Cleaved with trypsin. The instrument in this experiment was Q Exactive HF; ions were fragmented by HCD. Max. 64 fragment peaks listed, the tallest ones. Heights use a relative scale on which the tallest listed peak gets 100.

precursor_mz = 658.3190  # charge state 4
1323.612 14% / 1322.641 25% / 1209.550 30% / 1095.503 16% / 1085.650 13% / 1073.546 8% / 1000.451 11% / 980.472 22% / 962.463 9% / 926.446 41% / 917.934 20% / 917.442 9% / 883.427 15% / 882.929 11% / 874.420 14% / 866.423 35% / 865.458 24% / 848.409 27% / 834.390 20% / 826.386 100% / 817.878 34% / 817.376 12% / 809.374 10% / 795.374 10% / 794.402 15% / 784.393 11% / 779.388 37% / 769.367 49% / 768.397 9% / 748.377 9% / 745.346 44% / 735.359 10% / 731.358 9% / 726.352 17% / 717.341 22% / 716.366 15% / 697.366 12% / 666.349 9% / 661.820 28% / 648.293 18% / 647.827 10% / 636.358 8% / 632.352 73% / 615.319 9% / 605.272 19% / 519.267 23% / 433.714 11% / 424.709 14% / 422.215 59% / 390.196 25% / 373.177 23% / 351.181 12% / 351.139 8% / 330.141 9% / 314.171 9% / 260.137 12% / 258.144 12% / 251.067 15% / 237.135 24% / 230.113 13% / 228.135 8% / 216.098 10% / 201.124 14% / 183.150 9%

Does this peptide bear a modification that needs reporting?
Yes, record oxidation on M7.

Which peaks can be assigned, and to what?
201.124  int. SL
216.098  int. SQ
228.135  int. LN
237.135  b(2)+
258.144  y(2)-H2O+
260.137  b(5)++
330.141  int. NSQ
351.181  b(3)+
390.196  b(7)++
422.215  b(4)+
424.709  b(8)-H2O++
433.714  b(8)++
519.267  b(5)+
605.272  y(10)++
615.319  b(6)-NH3+
632.352  b(6)+
661.820  y(11)++
666.349  y(5)+
717.341  y(12)-NH3++
768.397  b(14)++
769.367  y(13)++
779.388  b(7)+
817.376  b(15)-NH3++
817.878  y(14)-NH3++
826.386  y(14)++
848.409  b(8)-H2O+
865.458  y(7)+
866.423  b(8)+
874.420  b(16)-H2O++
882.929  y(15)++
883.427  b(16)++
917.442  y(16)-H2O++
917.934  y(16)-NH3++
926.446  y(16)++
962.463  b(9)-NH3+
980.472  y(8)+
1095.503  y(9)+
1209.550  y(10)+
1322.641  y(11)+

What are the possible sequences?
1. VHNAPIM[+15.9949]SLNSQLNDDAQRYAEK [99%]

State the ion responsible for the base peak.
m/z 826.386 is labelled y(14)++, which refers to the last 14 residues (NSQLNDDAQRYAEK), charge 2+.

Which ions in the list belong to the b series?
b2, b3, b4, b5, b6, b7, b8, b14 and b16.